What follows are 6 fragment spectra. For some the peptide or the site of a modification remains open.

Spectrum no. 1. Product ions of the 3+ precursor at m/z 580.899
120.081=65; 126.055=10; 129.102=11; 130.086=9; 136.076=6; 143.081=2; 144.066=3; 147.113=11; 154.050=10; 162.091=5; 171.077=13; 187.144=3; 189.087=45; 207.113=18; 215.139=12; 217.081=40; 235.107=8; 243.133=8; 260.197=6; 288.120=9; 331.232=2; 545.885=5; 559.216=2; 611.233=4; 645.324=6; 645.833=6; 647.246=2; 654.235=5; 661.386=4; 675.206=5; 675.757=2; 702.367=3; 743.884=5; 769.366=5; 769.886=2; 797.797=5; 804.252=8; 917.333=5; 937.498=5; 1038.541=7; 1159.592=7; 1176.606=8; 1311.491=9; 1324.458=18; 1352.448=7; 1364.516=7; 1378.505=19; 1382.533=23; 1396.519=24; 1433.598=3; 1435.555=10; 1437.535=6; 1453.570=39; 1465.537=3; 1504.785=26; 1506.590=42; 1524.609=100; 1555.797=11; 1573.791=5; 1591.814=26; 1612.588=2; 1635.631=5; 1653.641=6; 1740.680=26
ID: SEAAAAFGNDGC[Carbamidomethyl]YLEK with a calcium ion in place of two protons (+37.947 Da); the site is not settled [probable]
Peaks accounted for:
m/z 120.081: F immonium
m/z 129.102: y1-18
m/z 130.086: y1-17
m/z 136.076: Y immonium
m/z 143.081: int AA
m/z 147.113: y1
m/z 189.087: a2
m/z 215.139: int LE-28
m/z 217.081: b2
m/z 243.133: int LE
m/z 288.120: b3
m/z 647.246: y11-18^2
m/z 1311.491: y11
m/z 1324.458: a13
m/z 1352.448: b13
m/z 1364.516: y12-18
m/z 1382.533: y12
m/z 1435.555: y13-18
m/z 1437.535: a14
m/z 1453.570: y13
m/z 1465.537: b14
m/z 1506.590: y14-18
m/z 1524.609: y14
m/z 1635.631: y15-18
m/z 1653.641: y15
m/z 1740.680: parent

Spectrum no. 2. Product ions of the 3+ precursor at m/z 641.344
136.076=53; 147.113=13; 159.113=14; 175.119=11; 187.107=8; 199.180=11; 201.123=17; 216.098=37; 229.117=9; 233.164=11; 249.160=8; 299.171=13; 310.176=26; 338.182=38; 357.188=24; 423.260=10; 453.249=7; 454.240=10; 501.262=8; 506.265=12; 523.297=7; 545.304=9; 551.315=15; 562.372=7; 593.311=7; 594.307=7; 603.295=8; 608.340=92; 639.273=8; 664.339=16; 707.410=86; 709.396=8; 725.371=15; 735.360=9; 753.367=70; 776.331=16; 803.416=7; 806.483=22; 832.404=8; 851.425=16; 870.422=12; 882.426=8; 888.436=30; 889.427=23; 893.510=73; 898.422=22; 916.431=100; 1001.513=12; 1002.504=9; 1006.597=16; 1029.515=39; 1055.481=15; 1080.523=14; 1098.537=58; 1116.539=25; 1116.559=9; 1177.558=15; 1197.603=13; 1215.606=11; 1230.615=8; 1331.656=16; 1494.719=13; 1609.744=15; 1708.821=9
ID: AERPPW[Oxidation]YLSVVGGALYK [favoured]; or AERPP[Oxidation]WYLSVVGGALYK [outside chance]
These differ only in where the modification sits.
Peaks accounted for (best match):
m/z 136.076: Y immonium
m/z 147.113: y1
m/z 159.113: int SV-28
m/z 187.107: int SV
m/z 201.123: int LS
m/z 299.171: int GGAL
m/z 310.176: y2
m/z 357.188: b3
m/z 423.260: y3
m/z 454.240: b4
m/z 551.315: y5
m/z 608.340: y6
m/z 707.410: y7
m/z 725.371: a6
m/z 735.360: b6-18
m/z 753.367: b6
m/z 806.483: y8
m/z 888.436: a7
m/z 893.510: y9
m/z 898.422: b7-18
m/z 916.431: b7
m/z 1001.513: a8
m/z 1006.597: y10
m/z 1029.515: b8
m/z 1098.537: b9-18
m/z 1116.539: b9
m/z 1197.603: b10-18
m/z 1215.606: b10

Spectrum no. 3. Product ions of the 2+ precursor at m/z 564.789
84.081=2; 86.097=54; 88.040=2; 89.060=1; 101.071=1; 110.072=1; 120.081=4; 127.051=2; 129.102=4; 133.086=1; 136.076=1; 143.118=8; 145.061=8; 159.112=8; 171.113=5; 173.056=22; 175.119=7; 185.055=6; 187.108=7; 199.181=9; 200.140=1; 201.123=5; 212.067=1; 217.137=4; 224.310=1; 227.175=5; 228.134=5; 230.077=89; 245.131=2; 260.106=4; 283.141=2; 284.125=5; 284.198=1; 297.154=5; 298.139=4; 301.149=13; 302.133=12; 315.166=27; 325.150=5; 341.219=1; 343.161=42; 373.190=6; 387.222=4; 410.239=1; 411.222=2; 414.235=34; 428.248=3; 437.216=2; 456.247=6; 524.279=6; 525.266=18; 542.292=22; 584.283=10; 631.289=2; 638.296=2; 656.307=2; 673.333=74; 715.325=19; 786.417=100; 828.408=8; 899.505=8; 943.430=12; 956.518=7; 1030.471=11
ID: DGGLLMQLD[Dehydrated]GK [probable]
Peaks accounted for:
m/z 84.081: K-17 immonium
m/z 86.097: L/I immonium
m/z 88.040: a1
m/z 101.071: Q immonium
m/z 129.102: y1-18
m/z 143.118: int GL-28
m/z 145.061: a2
m/z 171.113: int GL
m/z 173.056: b2
m/z 187.108: y2-17
m/z 199.181: int LL-28
m/z 212.067: b3-18
m/z 217.137: int LM-28
m/z 227.175: int LL
m/z 228.134: int GGL
m/z 230.077: b3
m/z 245.131: int LM
m/z 260.106: int MQ
m/z 283.141: y3-18
m/z 284.125: y3-17
m/z 284.198: int GLL
m/z 301.149: y3
m/z 315.166: a4
m/z 325.150: b4-18
m/z 341.219: int GGLL
m/z 343.161: b4
m/z 373.190: int LMQ
m/z 414.235: y4
m/z 428.248: a5
m/z 456.247: b5
m/z 524.279: y5-18
m/z 525.266: y5-17
m/z 542.292: y5
m/z 656.307: y6-17
m/z 673.333: y6
m/z 786.417: y7
m/z 899.505: y8
m/z 956.518: y9

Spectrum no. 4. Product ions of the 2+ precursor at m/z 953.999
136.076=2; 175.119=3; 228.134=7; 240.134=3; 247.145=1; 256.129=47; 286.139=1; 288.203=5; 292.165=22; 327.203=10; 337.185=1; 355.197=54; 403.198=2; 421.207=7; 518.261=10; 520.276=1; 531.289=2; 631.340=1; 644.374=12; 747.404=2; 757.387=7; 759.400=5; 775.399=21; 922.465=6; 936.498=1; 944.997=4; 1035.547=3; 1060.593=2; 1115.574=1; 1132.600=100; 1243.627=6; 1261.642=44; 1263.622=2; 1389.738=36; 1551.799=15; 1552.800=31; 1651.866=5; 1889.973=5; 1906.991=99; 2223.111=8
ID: [Formyl]-NLVYKEPLYDINELR [probable]
Peaks accounted for:
m/z 136.076: Y immonium
m/z 175.119: y1
m/z 228.134: a2
m/z 256.129: b2
m/z 288.203: y2
m/z 292.165: int YK
m/z 327.203: a3
m/z 337.185: b3-18
m/z 355.197: b3
m/z 403.198: int YKE-18
m/z 421.207: int YKE
m/z 518.261: b4
m/z 520.276: int VYKE
m/z 531.289: y4
m/z 644.374: y5
m/z 747.404: a6
m/z 757.387: b6-18
m/z 759.400: y6
m/z 775.399: b6
m/z 922.465: y7
m/z 944.997: parent-18^2
m/z 1035.547: y8
m/z 1115.574: y9-17
m/z 1132.600: y9
m/z 1243.627: y10-18
m/z 1261.642: y10
m/z 1263.622: b10
m/z 1389.738: y11
m/z 1552.800: y12
m/z 1651.866: y13
m/z 1906.991: parent

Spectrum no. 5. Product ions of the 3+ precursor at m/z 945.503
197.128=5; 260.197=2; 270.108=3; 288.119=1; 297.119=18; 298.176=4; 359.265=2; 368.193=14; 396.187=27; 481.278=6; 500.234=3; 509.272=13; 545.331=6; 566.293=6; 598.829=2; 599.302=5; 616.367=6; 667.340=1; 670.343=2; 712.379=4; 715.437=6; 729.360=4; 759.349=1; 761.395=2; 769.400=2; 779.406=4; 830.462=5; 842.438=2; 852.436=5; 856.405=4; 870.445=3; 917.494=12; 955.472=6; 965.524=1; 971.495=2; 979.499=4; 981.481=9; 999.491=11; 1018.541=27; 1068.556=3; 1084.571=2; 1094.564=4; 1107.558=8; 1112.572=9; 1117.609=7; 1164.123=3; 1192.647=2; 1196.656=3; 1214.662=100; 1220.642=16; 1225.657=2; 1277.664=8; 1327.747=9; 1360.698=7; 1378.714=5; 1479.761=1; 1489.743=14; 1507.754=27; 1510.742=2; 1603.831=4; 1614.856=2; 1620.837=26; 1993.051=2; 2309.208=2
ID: E[Dehydrated]GQVIGYLHQLGTELPVTSDVAGEVLK [favoured]
Peaks accounted for:
m/z 197.128: int PV
m/z 260.197: y2
m/z 270.108: int GTE-18
m/z 288.119: int GTE
m/z 297.119: b3
m/z 298.176: int PVT
m/z 359.265: y3
m/z 368.193: a4
m/z 396.187: b4
m/z 481.278: a5
m/z 500.234: int PVTSD
m/z 509.272: b5
m/z 545.331: y5
m/z 566.293: b6
m/z 598.829: y12-18^2
m/z 599.302: int PVTSDV
m/z 616.367: y6
m/z 715.437: y7
m/z 729.360: b7
m/z 830.462: y8
m/z 842.438: b8
m/z 917.494: y9
m/z 979.499: b9
m/z 1018.541: y10
m/z 1107.558: b10
m/z 1117.609: y11
m/z 1192.647: a11
m/z 1196.656: y12-18
m/z 1214.662: y12
m/z 1220.642: b11
m/z 1277.664: b12
m/z 1327.747: y13
m/z 1360.698: b13-18
m/z 1378.714: b13
m/z 1479.761: a14
m/z 1489.743: b14-18
m/z 1507.754: b14
m/z 1614.856: y16
m/z 1620.837: b15
m/z 1993.051: y19
m/z 2309.208: y22-17

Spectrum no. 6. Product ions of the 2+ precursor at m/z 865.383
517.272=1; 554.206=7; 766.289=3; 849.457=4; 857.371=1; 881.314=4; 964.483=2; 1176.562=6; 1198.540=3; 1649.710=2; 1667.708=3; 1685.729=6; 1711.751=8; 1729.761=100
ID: VTSEDPDDGFKPTSGR, carrying a sodium ion in place of a proton (+21.982 Da) at an undetermined site [uncertain]
Peaks accounted for:
m/z 517.272: y5
m/z 554.206: b5
m/z 766.289: b7
m/z 849.457: y8
m/z 881.314: b8
m/z 964.483: y9
m/z 1176.562: y11
m/z 1729.761: parent

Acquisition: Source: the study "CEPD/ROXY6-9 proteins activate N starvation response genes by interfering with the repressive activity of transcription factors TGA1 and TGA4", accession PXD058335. This sample is of Arabidopsis thaliana origin. Proximity labeling (TurboID) was used to identify proteins near the glutaredoxin-like protein ROXY9/CEPD in Arabidopsis roots, to understand how CEPDs activate nitrogen starvation response genes through TGA1/TGA4 transcription factors. Roots from UBQ10:HA2-TurboID-ROXY9 lines (cepd quadruple mutant background) and a UBQ10:HA2-TurboID control line, grown under full-nutrition or full-to-low nitrogen transfer regimes, were biotin-labeled in 4 independent experiments. enzyme=trypsin. The peptides were measured on Q Exactive HF. These are deconvoluted peaks, so an ion of higher charge, the precursor included, can appear at its 1+ m/z.